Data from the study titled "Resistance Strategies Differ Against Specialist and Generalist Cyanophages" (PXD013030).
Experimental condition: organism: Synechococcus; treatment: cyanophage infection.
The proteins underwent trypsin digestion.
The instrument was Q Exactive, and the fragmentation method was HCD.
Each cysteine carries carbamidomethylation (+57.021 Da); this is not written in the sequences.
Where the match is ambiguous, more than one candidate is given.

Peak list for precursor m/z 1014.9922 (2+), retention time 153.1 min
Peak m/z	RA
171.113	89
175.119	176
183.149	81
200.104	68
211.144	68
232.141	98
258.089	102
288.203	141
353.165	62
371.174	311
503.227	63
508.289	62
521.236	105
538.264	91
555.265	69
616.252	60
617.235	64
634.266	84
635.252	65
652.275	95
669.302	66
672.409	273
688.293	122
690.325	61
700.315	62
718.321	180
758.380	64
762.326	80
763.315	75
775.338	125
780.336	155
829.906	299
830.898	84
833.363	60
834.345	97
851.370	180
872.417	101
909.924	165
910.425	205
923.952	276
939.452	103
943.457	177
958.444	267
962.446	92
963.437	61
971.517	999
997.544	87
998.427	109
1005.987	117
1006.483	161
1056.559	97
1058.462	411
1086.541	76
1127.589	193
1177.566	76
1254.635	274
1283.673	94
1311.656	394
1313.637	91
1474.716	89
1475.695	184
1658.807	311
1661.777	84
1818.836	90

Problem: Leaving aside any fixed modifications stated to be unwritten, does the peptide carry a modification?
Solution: Negative.

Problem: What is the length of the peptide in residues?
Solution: 19 amino acid residues.

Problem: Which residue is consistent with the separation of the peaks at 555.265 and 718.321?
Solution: A gap of 163.056 fits tyrosine (Y), residue mass 163.063.

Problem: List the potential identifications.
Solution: LPCPSYGPADPSDGVVELR
Confidence: 99%

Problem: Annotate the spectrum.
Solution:
- 175.119: y1
- 183.149: a2
- 211.144: b2
- 258.089: internal PC
- 288.203: y2
- 353.165: b3-18
- 371.174: b3
- 555.265: b5
- 672.409: y6
- 690.325: a6
- 700.315: b6-18
- 718.321: b6
- 775.338: b7
- 829.906: y16^2+
- 909.924: y17^2+
- 910.425: y17^2+ iso1
- 958.444: y18^2+
- 971.517: y9
- 1005.987: parent-18^2+
- 1006.483: parent-17^2+
- 1058.462: b10
- 1086.541: y10
- 1254.635: y12
- 1311.656: y13
- 1474.716: y14
- 1658.807: y16
- 1818.836: y17

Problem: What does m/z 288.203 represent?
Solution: m/z 288.203 is labelled y2, which refers to the last 2 residues (LR), charge 1+.